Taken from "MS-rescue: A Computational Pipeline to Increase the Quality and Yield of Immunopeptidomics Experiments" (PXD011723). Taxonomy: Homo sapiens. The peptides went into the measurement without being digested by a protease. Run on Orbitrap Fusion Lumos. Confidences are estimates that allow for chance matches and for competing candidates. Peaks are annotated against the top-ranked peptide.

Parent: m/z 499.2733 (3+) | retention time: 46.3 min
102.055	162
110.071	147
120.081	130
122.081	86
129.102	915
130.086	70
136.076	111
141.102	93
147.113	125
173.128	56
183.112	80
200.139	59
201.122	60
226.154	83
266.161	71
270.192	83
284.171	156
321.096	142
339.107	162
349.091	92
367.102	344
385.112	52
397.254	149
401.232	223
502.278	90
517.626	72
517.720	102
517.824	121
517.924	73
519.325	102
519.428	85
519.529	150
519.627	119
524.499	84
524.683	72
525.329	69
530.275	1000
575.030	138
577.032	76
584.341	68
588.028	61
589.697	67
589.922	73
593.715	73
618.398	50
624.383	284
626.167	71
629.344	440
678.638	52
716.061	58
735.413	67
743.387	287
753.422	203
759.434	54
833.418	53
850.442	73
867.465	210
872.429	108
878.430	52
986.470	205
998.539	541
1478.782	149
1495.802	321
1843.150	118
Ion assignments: 147.113 -> y1 +K, 284.171 -> y2 +H, 397.254 -> y3 +L, 624.383 -> y5 +NI, 753.422 -> y6 +E, 867.465 -> y7 +N, 270.192 -> b2 +RL, 401.232 -> b3 +M, 201.122 -> b3(2+), 530.275 -> b4 +E, 629.344 -> b5 +V, 743.387 -> b6 +N, 872.429 -> b7 +E, 986.470 -> b8 +N, 129.102 -> y1-H2O, 130.086 -> y1-NH3, 266.161 -> y2-H2O, 735.413 -> y6-H2O, 850.442 -> y7-NH3, 502.278 -> a4, 1495.802 -> precursor, 102.055 -> imm(E), 110.071 -> imm(H)
Peptide candidates:
1) RLMEVNENILHK: 99%
Modifications: none; Molecular formula: C64H110N20O19S; Share of listed intensity explained: 56%; Backbone bonds with an ion: 10 of 11; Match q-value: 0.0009; Protein match: Protein Abitram (ABITRAM, Q9NX38); Protein positions: 118-129; Observed mass: 1494.798 Da; Stretches of unproven order: R1-L2